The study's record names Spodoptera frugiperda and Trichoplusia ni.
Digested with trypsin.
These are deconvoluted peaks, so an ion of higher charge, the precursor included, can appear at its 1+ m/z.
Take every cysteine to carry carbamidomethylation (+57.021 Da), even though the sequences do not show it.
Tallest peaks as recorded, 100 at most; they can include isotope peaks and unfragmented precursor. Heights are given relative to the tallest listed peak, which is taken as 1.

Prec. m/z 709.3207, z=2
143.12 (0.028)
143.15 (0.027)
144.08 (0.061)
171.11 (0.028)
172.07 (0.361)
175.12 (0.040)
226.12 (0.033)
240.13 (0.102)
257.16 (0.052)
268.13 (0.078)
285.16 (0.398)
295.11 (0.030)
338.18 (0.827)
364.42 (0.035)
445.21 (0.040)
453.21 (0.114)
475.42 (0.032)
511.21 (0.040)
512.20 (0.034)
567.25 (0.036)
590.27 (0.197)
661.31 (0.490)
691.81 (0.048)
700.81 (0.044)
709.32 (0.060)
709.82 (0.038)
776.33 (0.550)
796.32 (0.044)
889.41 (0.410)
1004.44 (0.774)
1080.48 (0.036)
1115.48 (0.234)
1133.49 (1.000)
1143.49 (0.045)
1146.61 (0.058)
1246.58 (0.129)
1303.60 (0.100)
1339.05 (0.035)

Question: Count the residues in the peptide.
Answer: Peptide length = 12 residues.

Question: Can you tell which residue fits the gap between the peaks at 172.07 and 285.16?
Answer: It works out to 113.09, which fits leucine or isoleucine (L/I) (residue mass 113.08).

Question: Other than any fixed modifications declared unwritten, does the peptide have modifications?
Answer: No modification to report.

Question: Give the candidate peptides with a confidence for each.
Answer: NGLEDLDAHDYR
Chance of being right: 99%

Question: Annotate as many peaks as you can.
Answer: 143.12 is int GL-CO, 144.08 is a2, 171.11 is int GL, 172.07 is b2, 175.12 is y1, 257.16 is a3, 268.13 is b3-NH3, 285.16 is b3, 338.18 is y2, 445.21 is y7 2+, 453.21 is y3, 511.21 is b5-H2O, 512.20 is b5-NH3, 567.25 is y9 2+, 590.27 is y4, 661.31 is y5, 700.81 is precursor-NH3 2+, 709.32 is precursor 2+, 709.82 is precursor 2+ isotope, 776.33 is y6, 889.41 is y7, 1004.44 is y8, 1080.48 is b10, 1115.48 is y9-H2O, 1133.49 is y9, 1246.58 is y10, 1303.60 is y11

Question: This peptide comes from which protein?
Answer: Bleomycin hydrolase (LOC113502864, A0A7E5WI75, Trichoplusia ni), residues 361 to 372.

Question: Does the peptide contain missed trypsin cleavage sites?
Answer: It has none.

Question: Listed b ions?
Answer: b2, b3 and b10.

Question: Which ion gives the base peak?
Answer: Peak m/z 1133.49 -> y9: the last 9 residues (EDLDAHDYR), charge 1+.